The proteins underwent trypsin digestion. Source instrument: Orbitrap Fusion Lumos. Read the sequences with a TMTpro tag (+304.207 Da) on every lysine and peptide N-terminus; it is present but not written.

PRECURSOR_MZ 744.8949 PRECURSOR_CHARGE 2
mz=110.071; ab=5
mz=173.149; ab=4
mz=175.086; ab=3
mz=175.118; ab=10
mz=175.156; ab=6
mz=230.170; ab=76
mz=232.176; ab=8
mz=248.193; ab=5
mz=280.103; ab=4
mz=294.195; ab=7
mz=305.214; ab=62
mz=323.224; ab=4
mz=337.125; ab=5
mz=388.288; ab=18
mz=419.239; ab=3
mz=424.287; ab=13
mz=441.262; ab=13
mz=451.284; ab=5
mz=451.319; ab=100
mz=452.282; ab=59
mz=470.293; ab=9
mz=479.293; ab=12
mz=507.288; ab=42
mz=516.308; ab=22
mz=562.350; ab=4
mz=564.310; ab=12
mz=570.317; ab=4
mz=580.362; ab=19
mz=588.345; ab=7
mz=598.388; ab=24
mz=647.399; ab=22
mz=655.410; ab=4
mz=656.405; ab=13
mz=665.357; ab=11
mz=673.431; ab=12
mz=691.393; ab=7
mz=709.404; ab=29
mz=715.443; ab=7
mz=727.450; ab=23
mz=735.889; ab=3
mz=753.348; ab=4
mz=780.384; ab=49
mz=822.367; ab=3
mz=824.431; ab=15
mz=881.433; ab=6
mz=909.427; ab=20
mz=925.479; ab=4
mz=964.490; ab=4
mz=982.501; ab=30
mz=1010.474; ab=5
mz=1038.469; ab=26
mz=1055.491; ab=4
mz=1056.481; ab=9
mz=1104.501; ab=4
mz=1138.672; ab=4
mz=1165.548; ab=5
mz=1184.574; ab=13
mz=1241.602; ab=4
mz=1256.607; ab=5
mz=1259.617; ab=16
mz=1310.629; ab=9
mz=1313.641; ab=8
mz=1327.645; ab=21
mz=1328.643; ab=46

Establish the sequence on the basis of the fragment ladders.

The precursor's neutral mass is 1487.775 Da, given m/z 744.8949 and charge 2+.

y series from the C-terminal end, starting value H2O + H+ (19.018):
y1 451.319: +432.301 = K(+304.21)
y2 580.362: +129.043 = E
y3 709.404: +129.042 = E
y4 824.431: +115.027 = D
y5 925.479: +101.048 = T
y6 982.501: +57.022 = G
Delta mass, final y ion to intact peptide (MH+): 506.28 = possibly A + M, or C + V, or D + S, after taking off the terminal +304.21 (order not shown)

b series (read from the N-terminus; start 1.007, a proton):
b(n) 507.288: +506.281 = possibly A + M, or C + V, or D + S, after taking off the terminal +304.21 (order not shown)
b(n) 564.310: +57.022 = G
b(n) 665.357: +101.047 = T
b(n) 780.384: +115.027 = D
b(n) 909.427: +129.043 = E
b(n) 1038.469: +129.042 = E
Going from the last b ion to the whole peptide (MH+ minus water): 432.30 = K(+304.21)

The steps fix (506.281 Da)GTDEEK, where a mass stands for residues that they leave open.

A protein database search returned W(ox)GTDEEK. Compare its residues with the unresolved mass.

(tmtpro)-W(ox) accounts for the 506.281 gap (calc. 506.281).
The whole peptide comes to 1487.775 Da, against 1487.775 measured.

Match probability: 90%
Peak identities:
m/z 451.319: y1
m/z 305.214: cleaved tag
m/z 780.384: b4
m/z 507.288: b1
m/z 982.501: y6
m/z 709.404: y3
m/z 1038.469: b6
m/z 909.427: b5
m/z 580.362: y2
m/z 824.431: y4
m/z 479.293: a1
m/z 564.310: b2
m/z 665.357: b3
m/z 691.393: y3-H2O
m/z 881.433: a5
m/z 1010.474: a6
m/z 925.479: y5
m/z 964.490: y6-H2O
m/z 562.350: y2-H2O
m/z 735.889: prec-H2O²⁺